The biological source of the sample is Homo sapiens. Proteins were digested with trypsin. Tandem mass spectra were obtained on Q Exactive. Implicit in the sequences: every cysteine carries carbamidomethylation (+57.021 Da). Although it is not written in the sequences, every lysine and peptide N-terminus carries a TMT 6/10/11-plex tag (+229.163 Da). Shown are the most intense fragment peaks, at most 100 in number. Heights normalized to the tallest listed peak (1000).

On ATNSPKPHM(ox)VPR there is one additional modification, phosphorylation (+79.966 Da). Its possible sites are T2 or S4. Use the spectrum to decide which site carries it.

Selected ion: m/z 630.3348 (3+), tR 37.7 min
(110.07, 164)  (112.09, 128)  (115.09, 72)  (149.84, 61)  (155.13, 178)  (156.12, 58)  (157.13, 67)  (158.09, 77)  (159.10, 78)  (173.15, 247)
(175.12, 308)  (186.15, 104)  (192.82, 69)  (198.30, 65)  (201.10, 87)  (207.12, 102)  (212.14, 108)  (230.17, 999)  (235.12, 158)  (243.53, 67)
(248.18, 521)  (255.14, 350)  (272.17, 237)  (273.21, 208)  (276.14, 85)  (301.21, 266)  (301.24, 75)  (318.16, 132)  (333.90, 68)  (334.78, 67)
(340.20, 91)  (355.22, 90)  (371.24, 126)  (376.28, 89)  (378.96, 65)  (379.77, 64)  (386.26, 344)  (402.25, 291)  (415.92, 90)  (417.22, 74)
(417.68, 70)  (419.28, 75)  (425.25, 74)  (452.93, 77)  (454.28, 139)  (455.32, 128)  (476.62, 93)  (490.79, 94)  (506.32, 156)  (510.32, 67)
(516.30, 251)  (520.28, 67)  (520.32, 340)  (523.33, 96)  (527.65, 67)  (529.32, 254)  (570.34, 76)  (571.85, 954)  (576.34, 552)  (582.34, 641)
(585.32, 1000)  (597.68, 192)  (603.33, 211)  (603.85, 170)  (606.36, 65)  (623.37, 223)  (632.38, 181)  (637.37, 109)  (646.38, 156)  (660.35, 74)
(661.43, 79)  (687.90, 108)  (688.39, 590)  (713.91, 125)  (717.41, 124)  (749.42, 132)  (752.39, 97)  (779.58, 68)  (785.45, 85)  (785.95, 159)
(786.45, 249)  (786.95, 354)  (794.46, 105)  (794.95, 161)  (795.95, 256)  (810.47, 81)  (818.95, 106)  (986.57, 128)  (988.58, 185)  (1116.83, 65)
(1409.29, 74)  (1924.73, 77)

Localized to S4: ATNS(ph)PKPHM(ox)VPR. Putting the modification on S4 matches b2 at 402.25 and b3 at 516.30; putting it on T2 does not.

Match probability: 99%
Assigned peaks:
585.32 → b4-H3PO4
230.17 → tag ion
571.85 → y8-CH4SO++
688.39 → y6-CH4SO
255.14 → y2-NH3
520.32 → b6-H3PO4++
175.12 → y1
402.25 → b2
301.21 → b1
516.30 → b3
272.17 → y2
273.21 → a1
597.68 → precursor-H3PO4+++
603.85 → y8++
110.07 → Imm-H
454.28 → y4-CH4SO
112.09 → Imm-R-NH3
371.24 → y3
637.37 → b8-H3PO4++
752.39 → y6
158.09 → y1-NH3